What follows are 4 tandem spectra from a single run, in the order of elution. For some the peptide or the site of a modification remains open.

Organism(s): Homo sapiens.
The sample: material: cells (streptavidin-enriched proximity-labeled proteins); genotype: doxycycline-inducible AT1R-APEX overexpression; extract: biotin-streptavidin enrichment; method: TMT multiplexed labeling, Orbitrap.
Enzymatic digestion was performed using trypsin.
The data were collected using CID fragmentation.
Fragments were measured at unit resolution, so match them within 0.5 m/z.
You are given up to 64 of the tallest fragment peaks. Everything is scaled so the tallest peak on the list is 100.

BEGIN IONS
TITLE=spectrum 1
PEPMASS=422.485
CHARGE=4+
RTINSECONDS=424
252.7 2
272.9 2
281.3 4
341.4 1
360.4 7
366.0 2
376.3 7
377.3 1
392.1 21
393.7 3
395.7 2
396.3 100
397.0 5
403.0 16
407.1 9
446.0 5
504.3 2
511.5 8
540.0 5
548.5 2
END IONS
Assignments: no assignments
Possible sequences: none found

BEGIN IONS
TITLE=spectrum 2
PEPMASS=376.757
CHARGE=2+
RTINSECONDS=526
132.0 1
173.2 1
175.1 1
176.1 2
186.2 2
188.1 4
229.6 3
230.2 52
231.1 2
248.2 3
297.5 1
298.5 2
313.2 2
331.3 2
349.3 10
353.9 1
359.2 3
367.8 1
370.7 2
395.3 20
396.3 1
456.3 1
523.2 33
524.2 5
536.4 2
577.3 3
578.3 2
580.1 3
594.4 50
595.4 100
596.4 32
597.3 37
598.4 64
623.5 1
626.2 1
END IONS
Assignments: no assignments
Possible sequences: unknown

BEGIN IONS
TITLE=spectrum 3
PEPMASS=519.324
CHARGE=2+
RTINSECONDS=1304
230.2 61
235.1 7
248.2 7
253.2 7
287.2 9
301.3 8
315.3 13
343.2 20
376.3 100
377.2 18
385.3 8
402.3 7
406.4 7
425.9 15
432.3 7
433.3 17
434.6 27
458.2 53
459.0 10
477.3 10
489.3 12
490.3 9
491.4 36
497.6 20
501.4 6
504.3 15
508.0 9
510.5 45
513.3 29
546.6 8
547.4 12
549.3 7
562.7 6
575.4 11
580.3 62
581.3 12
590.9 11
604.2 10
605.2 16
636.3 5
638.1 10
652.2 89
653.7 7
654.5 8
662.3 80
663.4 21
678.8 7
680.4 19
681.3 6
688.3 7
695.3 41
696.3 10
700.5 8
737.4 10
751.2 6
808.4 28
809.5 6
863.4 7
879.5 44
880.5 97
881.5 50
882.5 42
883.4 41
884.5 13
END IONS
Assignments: no assignments
Possible sequences: no reliable match

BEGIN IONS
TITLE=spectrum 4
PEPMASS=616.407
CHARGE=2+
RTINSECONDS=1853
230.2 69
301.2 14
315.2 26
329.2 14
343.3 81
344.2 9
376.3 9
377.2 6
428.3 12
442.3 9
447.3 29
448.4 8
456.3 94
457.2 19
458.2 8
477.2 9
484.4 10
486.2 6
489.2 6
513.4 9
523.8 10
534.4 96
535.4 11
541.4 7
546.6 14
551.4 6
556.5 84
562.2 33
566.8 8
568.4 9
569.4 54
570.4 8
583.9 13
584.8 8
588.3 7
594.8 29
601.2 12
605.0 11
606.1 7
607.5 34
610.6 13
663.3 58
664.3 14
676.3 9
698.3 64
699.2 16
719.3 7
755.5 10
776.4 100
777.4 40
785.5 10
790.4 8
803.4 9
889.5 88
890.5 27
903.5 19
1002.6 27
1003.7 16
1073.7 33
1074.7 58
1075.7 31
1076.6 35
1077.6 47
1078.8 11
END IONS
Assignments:
| m/z | ion |
|---|---|
| 376.3 | y1 |
| 447.3 | y2 |
| 534.4 | y3 |
| 663.3 | y4 |
| 776.4 | y5 |
| 889.5 | y6 |
| 343.3 | b1 |
| 456.3 | b2 |
| 569.4 | b3 |
| 698.3 | b4 |
| 785.5 | b5 |
| 551.4 | b3-H2O |
| 315.2 | a1 |
| 428.3 | a2 |
| 541.4 | a3 |
| 607.5 | p-H2O^2+ |
| 448.4 | y2 isotope |
| 457.2 | b2 isotope |
| 535.4 | y3 isotope |
| 570.4 | b3 isotope |
| 664.3 | y4 isotope |
| 699.2 | b4 isotope |
| 777.4 | y5 isotope |
| 890.5 | y6 isotope |
Possible sequences:
1) [TMT6plex]-ILLESAK[TMT6plex] | 45%
2) [TMT6plex]-LLLESAK[TMT6plex] | 45%
3) something else | 10%
The I/L forms fit the peaks equally well.